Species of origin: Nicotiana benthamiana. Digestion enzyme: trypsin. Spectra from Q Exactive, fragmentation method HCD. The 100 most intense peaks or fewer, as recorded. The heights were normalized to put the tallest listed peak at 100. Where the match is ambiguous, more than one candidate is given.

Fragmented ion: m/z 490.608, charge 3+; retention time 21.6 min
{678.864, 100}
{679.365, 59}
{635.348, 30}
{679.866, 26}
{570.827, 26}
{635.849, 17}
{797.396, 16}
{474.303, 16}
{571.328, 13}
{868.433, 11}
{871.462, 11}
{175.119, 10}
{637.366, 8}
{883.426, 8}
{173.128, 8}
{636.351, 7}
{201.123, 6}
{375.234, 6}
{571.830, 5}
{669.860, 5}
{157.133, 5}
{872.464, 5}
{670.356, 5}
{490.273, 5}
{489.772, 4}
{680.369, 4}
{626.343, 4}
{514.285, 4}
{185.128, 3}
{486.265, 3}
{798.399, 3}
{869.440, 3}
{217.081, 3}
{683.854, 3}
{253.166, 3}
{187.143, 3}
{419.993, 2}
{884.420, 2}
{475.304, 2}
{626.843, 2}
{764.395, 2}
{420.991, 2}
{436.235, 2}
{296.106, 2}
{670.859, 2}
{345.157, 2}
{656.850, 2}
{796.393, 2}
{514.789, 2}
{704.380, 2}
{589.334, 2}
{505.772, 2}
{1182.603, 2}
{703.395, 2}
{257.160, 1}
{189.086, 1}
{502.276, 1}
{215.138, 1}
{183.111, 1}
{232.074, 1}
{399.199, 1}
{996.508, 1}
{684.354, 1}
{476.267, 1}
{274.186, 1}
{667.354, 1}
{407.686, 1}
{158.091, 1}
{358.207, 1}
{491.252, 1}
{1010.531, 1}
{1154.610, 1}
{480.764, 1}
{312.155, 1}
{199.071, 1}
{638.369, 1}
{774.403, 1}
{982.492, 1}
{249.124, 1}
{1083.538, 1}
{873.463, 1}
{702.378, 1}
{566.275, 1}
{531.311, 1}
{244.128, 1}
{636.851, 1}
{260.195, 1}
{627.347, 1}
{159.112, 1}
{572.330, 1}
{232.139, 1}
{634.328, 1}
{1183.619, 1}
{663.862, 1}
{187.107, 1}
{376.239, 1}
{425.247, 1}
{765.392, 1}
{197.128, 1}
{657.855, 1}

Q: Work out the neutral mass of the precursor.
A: It is 1468.802 Da, since (m/z − 1.00728) × 3 gives that value.

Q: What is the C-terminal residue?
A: The residue is arginine (R).

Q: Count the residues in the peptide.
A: 13 residues in total.

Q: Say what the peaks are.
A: 678.864: y12++, 679.365: y12++ isotope, 635.348: y11++, 679.866: y12++ 2nd isotope, 570.827: y10++, 635.849: y11++ isotope, 474.303: y4, 571.328: y10++ isotope, 871.462: y8, 175.119: y1, 173.128: a2, 636.351: y11++ 2nd isotope, 201.123: b2, 375.234: y3, 571.830: y10++ 2nd isotope, 669.860: y12-H2O++, 872.464: y8 isotope, 670.356: y12-H2O++ isotope, 680.369: y12++ 3rd isotope, 626.343: y11-H2O++, 514.285: y9++, 486.265: int. SEIR, 217.081: int. SE, 475.304: y4 isotope, 626.843: y11-H2O++ isotope, 436.235: y8++, 670.859: y12-H2O++ 2nd isotope, 514.789: y9++ isotope, 589.334: y5, 505.772: y9-NH3++, 257.160: y2-NH3, 189.086: int. SE-CO, 183.111: b2-H2O, 996.508: b9, 274.186: y2, 158.091: y1-NH3, 358.207: y3-NH3, 1010.531: y9-NH3, 312.155: b3-H2O, 199.071: int. SE-H2O, 774.403: y7, 873.463: y8 2nd isotope, 636.851: y11++ 3rd isotope, 627.347: y11-H2O++ 2nd isotope, 572.330: y10++ 3rd isotope, 376.239: y3 isotope

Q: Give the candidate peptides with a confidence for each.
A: {"ISEIRPGQDVTVR": 0.99}

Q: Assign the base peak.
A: That peak, m/z 678.864, is y12++: the last 12 residues (SEIRPGQDVTVR), charge 2+.

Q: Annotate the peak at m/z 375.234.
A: What appears at m/z 375.234 is y3, namely the last 3 residues (TVR), charge 1+.